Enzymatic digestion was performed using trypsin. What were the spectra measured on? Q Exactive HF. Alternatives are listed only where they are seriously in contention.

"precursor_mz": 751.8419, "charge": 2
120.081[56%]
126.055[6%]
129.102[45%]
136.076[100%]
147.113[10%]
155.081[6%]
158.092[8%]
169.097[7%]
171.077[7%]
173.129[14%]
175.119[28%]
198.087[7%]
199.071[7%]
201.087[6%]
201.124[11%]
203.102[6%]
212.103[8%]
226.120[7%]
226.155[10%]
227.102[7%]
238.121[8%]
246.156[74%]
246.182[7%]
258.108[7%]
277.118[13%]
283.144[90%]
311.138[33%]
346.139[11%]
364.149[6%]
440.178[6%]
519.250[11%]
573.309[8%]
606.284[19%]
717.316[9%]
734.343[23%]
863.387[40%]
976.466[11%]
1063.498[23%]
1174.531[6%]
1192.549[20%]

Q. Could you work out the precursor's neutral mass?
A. 1501.669 Da, from (m/z − 1.00728) × 2.

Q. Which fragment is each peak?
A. 175.119 is y1, 246.156 is y2, 519.250 is y5, 606.284 is y6, 734.343 is y7, 863.387 is y8, 976.466 is y9, 1063.498 is y10, 1192.549 is y11, 311.138 is b2, 440.178 is b3, 158.092 is y1-NH3, 717.316 is y7-NH3, 1174.531 is y11-H2O, 283.144 is a2, 173.129 is int. SI-CO, 201.124 is int. SI, 258.108 is int. EQ, 277.118 is int. FE, 346.139 is int. FES-H2O, 364.149 is int. FES, 120.081 is immonium F, 136.076 is immonium Y

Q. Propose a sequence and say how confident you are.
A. YFESIEQSGTDAR [almost certain]

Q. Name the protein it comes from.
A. Glucosamine-6-phosphate isomerase (CAN33_0052265, A0A505I999, Aspergillus niger), residues 264 to 276 (not unique: other genes encoding it, 9).